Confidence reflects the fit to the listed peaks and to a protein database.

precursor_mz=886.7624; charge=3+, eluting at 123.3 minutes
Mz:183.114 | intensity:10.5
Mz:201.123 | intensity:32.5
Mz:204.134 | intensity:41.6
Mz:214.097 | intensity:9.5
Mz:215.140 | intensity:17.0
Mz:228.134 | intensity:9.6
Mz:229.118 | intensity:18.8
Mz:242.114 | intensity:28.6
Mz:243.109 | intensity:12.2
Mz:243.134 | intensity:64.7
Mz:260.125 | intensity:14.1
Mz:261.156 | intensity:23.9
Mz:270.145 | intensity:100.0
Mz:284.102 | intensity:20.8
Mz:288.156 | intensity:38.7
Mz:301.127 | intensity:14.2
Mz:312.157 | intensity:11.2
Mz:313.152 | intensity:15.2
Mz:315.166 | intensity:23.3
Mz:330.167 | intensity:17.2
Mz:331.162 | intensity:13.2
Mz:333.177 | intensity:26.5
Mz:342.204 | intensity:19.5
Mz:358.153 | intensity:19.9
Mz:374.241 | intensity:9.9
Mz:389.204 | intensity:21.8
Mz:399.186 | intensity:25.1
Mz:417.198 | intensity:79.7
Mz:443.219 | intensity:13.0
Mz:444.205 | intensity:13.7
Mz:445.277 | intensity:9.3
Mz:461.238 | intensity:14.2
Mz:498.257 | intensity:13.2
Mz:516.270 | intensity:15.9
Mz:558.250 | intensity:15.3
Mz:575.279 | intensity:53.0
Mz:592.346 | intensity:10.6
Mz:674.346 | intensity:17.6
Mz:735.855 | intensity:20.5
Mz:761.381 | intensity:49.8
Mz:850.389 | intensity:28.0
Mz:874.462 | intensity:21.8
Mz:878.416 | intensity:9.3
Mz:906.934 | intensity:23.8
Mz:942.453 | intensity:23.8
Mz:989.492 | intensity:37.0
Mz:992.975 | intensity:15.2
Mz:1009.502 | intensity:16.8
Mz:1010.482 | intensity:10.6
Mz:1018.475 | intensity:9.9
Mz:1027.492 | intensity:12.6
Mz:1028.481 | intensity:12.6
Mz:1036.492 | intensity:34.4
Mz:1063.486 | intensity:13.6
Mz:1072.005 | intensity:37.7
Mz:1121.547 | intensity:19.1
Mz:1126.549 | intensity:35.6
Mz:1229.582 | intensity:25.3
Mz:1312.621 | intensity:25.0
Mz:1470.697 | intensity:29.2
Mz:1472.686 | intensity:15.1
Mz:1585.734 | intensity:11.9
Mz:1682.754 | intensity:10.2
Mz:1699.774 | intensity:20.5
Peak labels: 204.134 y2, 333.177 y3, 461.238 y4, 575.279 y5, 761.381 y7, 874.462 y8, 989.492 y9, 1126.549 y10, 1312.621 y11, 1470.697 y13, 735.855 y13^2, 1585.734 y14, 1699.774 y15, 850.389 y15^2, 906.934 y16^2, 942.453 y17^2, 1036.492 y19^2, 1072.005 y20^2, 1121.547 y21^2, 288.156 b3, 417.198 b4, 516.270 b5, 674.346 b7, 992.975 b19^2, 315.166 y3-H2O, 443.219 y4-H2O, 444.205 y4-NH3, 558.250 y5-NH3, 1682.754 y15-NH3, 1027.492 y19-H2O^2, 1063.486 y20-NH3^2, 270.145 b3-H2O, 399.186 b4-H2O, 498.257 b5-H2O, 389.204 a4, 183.114 int. SL-H2O, 201.123 int. SL, 215.140 int. LE-CO, 228.134 int. LN, 229.118 int. EV, 242.114 int. AST-H2O, 243.109 int. NQ, 243.134 int. LE, 260.125 int. AST, 312.157 int. SLE-H2O, 330.167 int. SLE, 331.162 int. ASTA, 342.204 int. LEV
Possible sequences:
- SSLEVASTALNDGTWHDISVNQEGK [0.95]
- SLSEVASTALNDGTWHDISVNQEGK [0.05]
These differ by one swap of neighbours.
Calculated monoisotopic mass: 2657.2569 Da; Share of listed intensity explained: 84%; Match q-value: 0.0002; Protein match: Cadherin-related hmr-1 (hmr-1, Q967F4); Location: 2363-2387; Taxon: Caenorhabditis elegans; Order not fixed by the main ion series: S1-L3, G13-T14, G24-K25

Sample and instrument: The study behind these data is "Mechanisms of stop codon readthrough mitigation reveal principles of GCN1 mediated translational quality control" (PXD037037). Species listed for the study: Caenorhabditis elegans and Homo sapiens. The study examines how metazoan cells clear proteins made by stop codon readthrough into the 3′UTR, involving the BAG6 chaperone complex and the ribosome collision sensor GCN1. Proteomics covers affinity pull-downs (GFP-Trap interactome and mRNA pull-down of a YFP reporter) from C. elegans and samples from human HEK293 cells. The peptides result from digestion with trypsin. Precursors were fragmented using HCD; instrument: Q Exactive HF.